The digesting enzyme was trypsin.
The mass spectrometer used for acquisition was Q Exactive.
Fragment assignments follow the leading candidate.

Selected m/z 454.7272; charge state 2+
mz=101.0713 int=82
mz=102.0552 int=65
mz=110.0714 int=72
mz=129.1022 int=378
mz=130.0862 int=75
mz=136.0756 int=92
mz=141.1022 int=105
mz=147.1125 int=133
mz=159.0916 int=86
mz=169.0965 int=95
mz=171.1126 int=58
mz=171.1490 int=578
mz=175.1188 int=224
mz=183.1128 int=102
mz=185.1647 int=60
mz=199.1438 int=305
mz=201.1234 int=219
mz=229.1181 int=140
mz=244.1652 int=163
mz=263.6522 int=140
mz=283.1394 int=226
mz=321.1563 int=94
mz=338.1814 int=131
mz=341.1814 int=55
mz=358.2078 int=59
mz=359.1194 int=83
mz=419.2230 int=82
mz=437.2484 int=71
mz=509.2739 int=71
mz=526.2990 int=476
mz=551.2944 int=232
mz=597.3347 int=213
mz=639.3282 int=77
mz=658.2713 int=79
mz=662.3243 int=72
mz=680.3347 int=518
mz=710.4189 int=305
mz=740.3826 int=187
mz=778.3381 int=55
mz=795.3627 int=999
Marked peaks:
175.1188  y1 +R
338.1814  y2 +Y
437.2484  y3 +V
551.2944  y4 +N
680.3347  y5 +E
795.3627  y6 +D
229.1181  b2 +ID
321.1563  y2-NH3
662.3243  y5-H2O
778.3381  y6-NH3
201.1234  a2
359.1194  int DEN
102.0552  immonium E
136.0756  immonium Y
Matches:
- IDENVYR, probability 0.99
Molecular formula: C39H61N11O14
Calculated monoisotopic mass: 907.4399 Da
Measured neutral mass: 907.440 Da
Order not shown by the fragments: none